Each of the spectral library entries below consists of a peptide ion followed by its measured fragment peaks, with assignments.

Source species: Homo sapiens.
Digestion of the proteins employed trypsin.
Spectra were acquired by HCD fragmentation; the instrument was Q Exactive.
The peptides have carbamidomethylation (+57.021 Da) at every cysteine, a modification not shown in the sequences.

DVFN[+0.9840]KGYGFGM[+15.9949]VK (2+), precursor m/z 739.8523
110.071=15%
120.081=63% [imm(F)]
129.102=100% [y1-H2O]
130.086=16% [y1-NH3]
136.075=16% [imm(Y)]
147.112=32% [y1]
175.119=9%
183.055=10%
187.107=87% [a2]
189.086=8%
199.107=10%
213.159=12%
215.102=53% [b2]
217.082=9%
226.118=26%
244.129=36%
244.165=29%
246.181=13% [y2]
263.102=9%
280.165=13%
298.176=19%
362.169=8% [b3]
386.239=13% [y4-CH4SO]
391.197=8% [internal FN[+0.9840]K]
411.259=9%
450.238=11% [y4]
469.757=10% [y9-CH4SO^2+]
501.757=23% [y9^2+]
559.269=13% [y10^2+]
580.343=11%
590.329=19% [y6-CH4SO]
600.804=25% [y11-CH4SO^2+]
617.881=11%
632.803=27% [y11^2+]
650.338=8%
654.325=25% [y6]
662.313=10% [b6]
697.397=8%
707.851=58% [precursor-CH4SO^2+]
753.391=14% [y7-CH4SO]
800.354=10%
810.412=73% [y8-CH4SO]
817.387=18% [y7]
823.500=39%
824.504=64%
874.410=75% [y8]
936.586=16%
937.588=28%
938.505=22% [y9-CH4SO]
1002.504=20% [y9]
1004.461=18%
1036.653=11%
1053.534=26% [y10-CH4SO]
1086.486=8% [b10]
1103.527=10%
1117.531=20% [y10]
1118.519=7%
1137.707=8%
1169.524=7% [b11-CH4SO]
1200.602=17% [y11-CH4SO]
1234.752=29%
1264.600=18% [y11]
1266.592=11%
1349.791=9%
Match confidence: near certain

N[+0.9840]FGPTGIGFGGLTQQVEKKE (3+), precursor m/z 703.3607
101.071=5% [imm(Q)]
110.071=13%
120.081=37% [imm(F)]
127.087=11% [internal GP-CO]
129.102=26%
136.076=16%
143.118=5% [internal GI-CO]
155.081=10% [internal GP]
171.113=11% [internal GI]
175.087=8%
175.119=5%
177.102=5%
197.128=6%
199.108=7% [internal PT]
217.097=7%
228.134=7% [internal QV]
233.165=7%
235.108=100% [a2]
238.118=8% [internal GPT-H2O]
240.134=9%
256.129=12% [internal GPT]
257.197=5% [internal KK]
263.102=22% [b2]
276.155=19% [y2]
313.150=6% [internal GPTG]
319.211=7%
320.124=8% [b3]
341.218=7%
387.270=7%
398.239=15%
404.252=15% [y3]
408.224=5%
426.235=7% [internal PTGIG]
487.287=7%
500.355=14%
533.294=11% [y4]
598.360=7%
608.829=12% [y11^2+]
632.360=10% [y5]
637.413=10%
653.384=6%
653.879=8%
682.367=8% [y12^2+]
710.873=39% [y13^2+]
760.418=8% [y6]
767.415=10% [y14^2+]
795.926=22% [y15^2+]
846.450=16% [y16^2+]
871.451=6% [y7-NH3]
888.472=8% [y7]
894.976=10% [y17^2+]
923.487=18% [y18^2+]
924.508=7%
938.575=7%
989.527=15% [y8]
1067.622=9%
1069.600=6%
1098.504=19%
1159.631=7% [y10]
1216.652=20% [y11]
1261.564=5%
1363.721=5% [y12]
1375.609=8%
1420.741=19% [y13]
Match confidence: very likely

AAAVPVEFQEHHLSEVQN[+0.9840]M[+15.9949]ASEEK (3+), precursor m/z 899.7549
115.086=9% [a2]
129.102=5% [y1-H2O]
132.612=3%
143.081=32% [b2]
143.117=13%
147.112=5% [y1]
169.097=18%
169.133=11% [internal VP-CO]
197.128=9% [internal VP]
214.118=100% [b3]
268.165=4% [internal AVP]
276.154=4% [y2]
285.191=31% [a4]
313.186=14% [b4]
326.170=7% [internal PVE]
488.198=4%
492.229=6% [y4]
502.732=4%
563.265=5% [y5]
570.322=4%
613.325=3%
641.360=5%
646.300=5% [y6-CH4SO]
667.311=4%
710.300=8% [y6]
712.396=8%
730.341=5% [internal PVEFQE]
774.358=6%
795.691=18%
825.328=5% [y7]
825.477=3%
838.384=3%
838.887=4%
839.402=3%
846.734=10%
867.395=12%
868.066=15%
953.387=4% [y8]
998.956=3%
1004.456=7%
1030.450=6% [y17^2+]
1052.455=4% [y9]
1062.974=4% [y18-CH4SO^2+]
1085.969=3% [y18-H2O^2+]
1094.973=10% [y18^2+]
1106.532=3%
1117.540=9%
1119.983=4%
1144.509=5% [y19^2+]
1152.026=3%
1152.524=7%
1161.034=41% [y20-CH4SO^2+]
1162.555=5% [b11-NH3]
1184.032=8% [y20-H2O^2+]
1193.033=66% [y20^2+]
1204.539=6%
1268.527=9% [y11]
1317.611=3% [y12-CH4SO]
1333.606=4%
1381.615=6% [y12]
1432.679=5%
1454.667=3% [y13-CH4SO]
1518.673=7% [y13]
1675.769=5%
Match confidence: very likely

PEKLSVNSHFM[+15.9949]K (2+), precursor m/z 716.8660
110.071=8% [imm(H)]
129.102=100% [y1-H2O]
131.118=16%
147.113=17% [y1]
175.118=11%
199.107=37% [a2]
208.454=9%
216.133=4%
225.122=4%
227.102=47% [b2]
230.148=4% [y2-CH4SO]
239.113=10%
240.134=24% [internal EK-H2O]
242.150=26%
242.185=4% [internal KL]
246.180=4%
258.144=9% [internal EK]
294.148=18% [y2]
304.161=17%
355.197=35% [b3]
371.191=4%
377.217=11% [y3-CH4SO]
399.224=19%
441.216=19% [y3]
450.270=14% [b4-H2O]
468.281=40% [b4]
472.248=8%
491.221=10%
537.298=4% [b5-H2O]
555.311=8% [b5]
556.296=8%
571.819=19% [y10-CH4SO^2+]
578.271=10% [y4]
603.817=31% [y10^2+]
632.358=11%
654.378=4% [b6]
659.333=4% [y11-H2O^2+]
665.303=10% [y5]
668.334=8% [y11^2+]
672.302=8%
673.376=4%
684.865=55% [precursor-CH4SO^2+]
703.397=17%
707.859=8% [precursor-H2O^2+]
779.348=16% [y6]
814.422=13% [y7-CH4SO]
832.437=36%
878.417=16% [y7]
901.450=52% [y8-CH4SO]
944.474=4%
947.438=4% [y8-H2O]
965.449=67% [y8]
967.423=4%
991.489=12%
992.508=17% [b9]
1014.534=38% [y9-CH4SO]
1073.581=50%
1074.584=59%
1078.532=52% [y9]
1139.576=9% [b10]
1142.634=17% [y10-CH4SO]
1206.622=18% [y10]
1217.512=12%
1271.665=4% [y11-CH4SO]
Match confidence: near certain